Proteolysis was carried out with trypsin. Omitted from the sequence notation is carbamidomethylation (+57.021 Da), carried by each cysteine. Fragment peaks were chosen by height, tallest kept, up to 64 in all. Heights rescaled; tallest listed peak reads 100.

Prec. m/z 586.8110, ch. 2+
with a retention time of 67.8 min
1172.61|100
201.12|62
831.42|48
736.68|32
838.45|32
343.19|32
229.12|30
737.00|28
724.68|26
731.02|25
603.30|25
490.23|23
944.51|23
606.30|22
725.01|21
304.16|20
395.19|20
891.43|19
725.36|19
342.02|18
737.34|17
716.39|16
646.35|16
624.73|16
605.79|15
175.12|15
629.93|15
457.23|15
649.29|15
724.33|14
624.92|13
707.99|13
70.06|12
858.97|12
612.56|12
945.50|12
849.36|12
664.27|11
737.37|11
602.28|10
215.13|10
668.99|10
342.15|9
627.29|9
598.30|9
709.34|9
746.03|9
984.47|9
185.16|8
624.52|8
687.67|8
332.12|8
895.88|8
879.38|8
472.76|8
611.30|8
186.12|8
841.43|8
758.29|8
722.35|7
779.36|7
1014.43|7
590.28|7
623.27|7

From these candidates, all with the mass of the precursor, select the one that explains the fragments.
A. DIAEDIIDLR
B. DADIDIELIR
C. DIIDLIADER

DIIDLIADER, choice C.

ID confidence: 99%
Annotation: a2+ 201.12, b2+ 229.12, y2+ 304.16, b4+ 457.23, y8++ 472.76, y4+ 490.23, y5+ 603.30, y6+ 716.39, y7+ 831.42, y8+ 944.51, parent+ 1172.61